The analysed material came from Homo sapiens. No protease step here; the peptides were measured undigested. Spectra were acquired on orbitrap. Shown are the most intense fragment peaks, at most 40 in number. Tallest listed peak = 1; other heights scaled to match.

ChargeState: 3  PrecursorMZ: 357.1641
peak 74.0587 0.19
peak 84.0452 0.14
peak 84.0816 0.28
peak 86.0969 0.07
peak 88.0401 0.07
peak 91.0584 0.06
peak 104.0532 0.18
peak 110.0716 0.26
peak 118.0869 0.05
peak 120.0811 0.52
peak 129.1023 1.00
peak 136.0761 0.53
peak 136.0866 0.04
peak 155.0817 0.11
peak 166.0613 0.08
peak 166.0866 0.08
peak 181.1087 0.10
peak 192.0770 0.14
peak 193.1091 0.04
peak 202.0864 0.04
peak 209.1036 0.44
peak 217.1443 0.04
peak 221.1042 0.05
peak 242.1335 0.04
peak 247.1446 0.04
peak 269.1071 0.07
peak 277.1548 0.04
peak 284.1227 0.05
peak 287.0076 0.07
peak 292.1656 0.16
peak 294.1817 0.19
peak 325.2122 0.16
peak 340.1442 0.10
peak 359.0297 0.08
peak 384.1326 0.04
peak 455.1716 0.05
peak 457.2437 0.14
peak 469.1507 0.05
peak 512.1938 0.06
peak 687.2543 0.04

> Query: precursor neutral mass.
Take the m/z, subtract 1.00728, multiply what remains by 3, and you get 1068.470 Da.

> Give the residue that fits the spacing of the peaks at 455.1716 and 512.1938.
The gap equals 57.0222 and corresponds to glycine (G), which has a residue mass of 57.0215.

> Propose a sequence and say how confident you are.
AHMDGTYKF
Confidence: 99%

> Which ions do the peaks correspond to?
74.06 → imm(T)
84.08 → imm(K-NH3)
88.04 → imm(D)
104.05 → imm(M)
110.07 → imm(H)
120.08 → imm(F)
136.08 → imm(Y)
166.09 → y1
181.11 → a2
209.10 → b2
269.11 → HM internal
277.15 → y2-NH3
292.17 → YK internal
294.18 → y2
340.14 → b3
384.13 → HMD internal
455.17 → b4
457.24 → y3
512.19 → b5

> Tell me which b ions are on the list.
b2, b3, b4 and b5.

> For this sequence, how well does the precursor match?
That is an error of +0.6 ppm, since the calculated m/z is 357.1639.

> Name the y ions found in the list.
y1, y2 and y3.